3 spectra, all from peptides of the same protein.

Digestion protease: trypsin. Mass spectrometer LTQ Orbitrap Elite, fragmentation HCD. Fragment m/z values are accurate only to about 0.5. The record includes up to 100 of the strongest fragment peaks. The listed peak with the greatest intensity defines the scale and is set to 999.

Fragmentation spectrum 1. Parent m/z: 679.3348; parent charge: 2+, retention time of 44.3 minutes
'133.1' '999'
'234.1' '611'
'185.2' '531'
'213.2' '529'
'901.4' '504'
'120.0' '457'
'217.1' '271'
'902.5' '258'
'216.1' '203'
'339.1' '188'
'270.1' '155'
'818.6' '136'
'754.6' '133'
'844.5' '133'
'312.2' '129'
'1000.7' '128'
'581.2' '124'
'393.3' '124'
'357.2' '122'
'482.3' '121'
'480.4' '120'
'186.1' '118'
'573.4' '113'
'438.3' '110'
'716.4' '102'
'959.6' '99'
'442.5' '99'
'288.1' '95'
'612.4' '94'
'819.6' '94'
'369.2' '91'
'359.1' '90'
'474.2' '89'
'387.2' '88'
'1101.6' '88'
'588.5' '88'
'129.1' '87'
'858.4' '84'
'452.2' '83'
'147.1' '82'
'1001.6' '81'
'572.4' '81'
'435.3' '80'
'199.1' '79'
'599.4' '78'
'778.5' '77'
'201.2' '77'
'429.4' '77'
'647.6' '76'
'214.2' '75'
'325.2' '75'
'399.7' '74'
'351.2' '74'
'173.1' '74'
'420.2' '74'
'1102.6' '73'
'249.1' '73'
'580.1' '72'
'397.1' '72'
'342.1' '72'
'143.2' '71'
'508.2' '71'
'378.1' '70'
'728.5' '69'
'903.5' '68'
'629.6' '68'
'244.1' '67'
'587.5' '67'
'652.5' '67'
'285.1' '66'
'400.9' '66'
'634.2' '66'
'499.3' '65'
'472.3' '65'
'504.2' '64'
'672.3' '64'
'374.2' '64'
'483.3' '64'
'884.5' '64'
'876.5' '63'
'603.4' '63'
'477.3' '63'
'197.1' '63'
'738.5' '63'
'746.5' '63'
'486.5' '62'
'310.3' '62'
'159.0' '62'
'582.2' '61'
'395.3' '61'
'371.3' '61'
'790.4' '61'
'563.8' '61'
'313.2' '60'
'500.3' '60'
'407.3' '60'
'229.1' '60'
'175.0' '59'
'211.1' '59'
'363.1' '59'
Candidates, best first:
1. VLVGTEFSSGFTN [firm, 99%]
Labelled peaks:
ion	m/z
y1	133.1
y2	234.1
y4	438.3
y6	612.4
b2	213.2
b3	312.2
b4	369.2
b6	599.4
b7	746.5
y2-H2O	216.1
y2-NH3	217.1
y3-H2O	363.1
y4-H2O	420.2
y5-NH3	508.2
b4-H2O	351.2
b5-H2O	452.2
b6-H2O	581.2
b7-H2O	728.5
b10-H2O	959.6
a2	185.2
imm. F	120.0
b6-H2O isotope	582.2

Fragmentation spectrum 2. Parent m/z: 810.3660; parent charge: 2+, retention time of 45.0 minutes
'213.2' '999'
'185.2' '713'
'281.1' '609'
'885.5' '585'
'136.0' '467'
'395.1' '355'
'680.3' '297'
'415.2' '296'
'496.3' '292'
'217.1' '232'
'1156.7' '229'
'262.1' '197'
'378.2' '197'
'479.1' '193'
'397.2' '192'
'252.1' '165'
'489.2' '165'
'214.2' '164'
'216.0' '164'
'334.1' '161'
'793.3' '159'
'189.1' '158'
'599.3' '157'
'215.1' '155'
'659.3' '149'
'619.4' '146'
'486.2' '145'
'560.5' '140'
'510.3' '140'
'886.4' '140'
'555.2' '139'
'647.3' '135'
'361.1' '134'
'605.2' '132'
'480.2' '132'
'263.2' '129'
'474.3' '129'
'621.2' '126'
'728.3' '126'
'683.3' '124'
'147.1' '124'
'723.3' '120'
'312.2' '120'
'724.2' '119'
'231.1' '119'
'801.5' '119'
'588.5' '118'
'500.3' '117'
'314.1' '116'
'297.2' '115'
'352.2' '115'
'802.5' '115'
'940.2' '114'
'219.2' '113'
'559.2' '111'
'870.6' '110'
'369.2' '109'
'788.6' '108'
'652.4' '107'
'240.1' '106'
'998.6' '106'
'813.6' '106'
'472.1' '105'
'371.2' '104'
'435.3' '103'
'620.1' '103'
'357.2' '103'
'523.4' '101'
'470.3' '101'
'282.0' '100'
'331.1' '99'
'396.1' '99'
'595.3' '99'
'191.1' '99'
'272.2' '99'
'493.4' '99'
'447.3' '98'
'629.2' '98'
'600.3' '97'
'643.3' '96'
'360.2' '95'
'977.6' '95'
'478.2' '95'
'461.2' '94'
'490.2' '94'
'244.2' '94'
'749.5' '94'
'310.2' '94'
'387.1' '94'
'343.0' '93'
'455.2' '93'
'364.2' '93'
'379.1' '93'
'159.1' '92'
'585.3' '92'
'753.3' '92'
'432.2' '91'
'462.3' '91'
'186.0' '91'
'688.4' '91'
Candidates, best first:
1. VLVGTEFSSGFTNM(+15.99)D [firm, 99%]
Labelled peaks:
ion	m/z
y2	281.1
y3	395.1
y4	496.3
y5	643.3
b2	213.2
b3	312.2
b4	369.2
b5	470.3
b6	599.3
y4-H2O	478.2
y4-NH3	479.1
y6-NH3	683.3
a2	185.2
parent-H2O++	801.5
y3 isotope	396.1

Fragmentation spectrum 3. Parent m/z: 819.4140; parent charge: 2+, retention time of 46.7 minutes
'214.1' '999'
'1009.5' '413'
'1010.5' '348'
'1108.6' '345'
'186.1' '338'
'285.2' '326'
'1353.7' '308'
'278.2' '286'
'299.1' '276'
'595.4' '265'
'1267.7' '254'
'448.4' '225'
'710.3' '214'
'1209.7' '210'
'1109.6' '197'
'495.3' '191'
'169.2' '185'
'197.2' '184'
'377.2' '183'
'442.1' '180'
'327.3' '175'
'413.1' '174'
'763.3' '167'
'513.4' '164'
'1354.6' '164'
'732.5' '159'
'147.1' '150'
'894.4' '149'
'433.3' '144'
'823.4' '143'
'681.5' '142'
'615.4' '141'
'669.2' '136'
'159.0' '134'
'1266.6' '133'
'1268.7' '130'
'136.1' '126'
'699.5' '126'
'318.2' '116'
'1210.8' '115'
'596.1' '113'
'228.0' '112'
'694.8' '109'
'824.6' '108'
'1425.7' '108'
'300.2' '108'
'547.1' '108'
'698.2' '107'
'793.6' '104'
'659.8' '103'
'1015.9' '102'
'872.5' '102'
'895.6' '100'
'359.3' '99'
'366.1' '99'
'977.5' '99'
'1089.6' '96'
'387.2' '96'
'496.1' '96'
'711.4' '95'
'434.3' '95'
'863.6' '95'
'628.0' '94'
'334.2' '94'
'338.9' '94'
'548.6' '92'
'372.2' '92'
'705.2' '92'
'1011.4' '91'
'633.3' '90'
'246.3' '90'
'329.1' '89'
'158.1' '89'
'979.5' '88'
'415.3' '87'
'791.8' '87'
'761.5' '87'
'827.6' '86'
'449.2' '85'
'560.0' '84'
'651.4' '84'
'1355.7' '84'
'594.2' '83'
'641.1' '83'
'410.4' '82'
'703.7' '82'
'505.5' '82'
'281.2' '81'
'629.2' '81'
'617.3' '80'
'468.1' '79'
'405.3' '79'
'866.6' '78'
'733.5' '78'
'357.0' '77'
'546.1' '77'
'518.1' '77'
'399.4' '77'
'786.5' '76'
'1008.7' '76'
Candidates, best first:
1. VNASGTVDALDFAVMK [firm, 99%]
Labelled peaks:
ion	m/z
y1	147.1
y2	278.2
y3	377.2
y4	448.4
y5	595.4
y6	710.3
y7	823.4
y9	1009.5
y9++	505.5
y10	1108.6
y11	1209.7
y12	1266.6
y13	1353.7
b2	214.1
b3	285.2
b4	372.2
b7	629.2
y3-H2O	359.3
b2-NH3	197.2
a2	186.1
y4 isotope	449.2
y6 isotope	711.4
y10 isotope	1109.6
y11 isotope	1210.8
y13 isotope	1354.6

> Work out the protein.
Beta-xylanase (xyn10A, Q0PRN5, Ruminiclostridium cellulolyticum).

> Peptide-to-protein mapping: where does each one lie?
VLVGTEFSSGFTN (44-56), VLVGTEFSSGFTNMD (44-58), VNASGTVDALDFAVMK (394-409).

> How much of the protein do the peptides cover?
31 of 423 residues, which is 7%.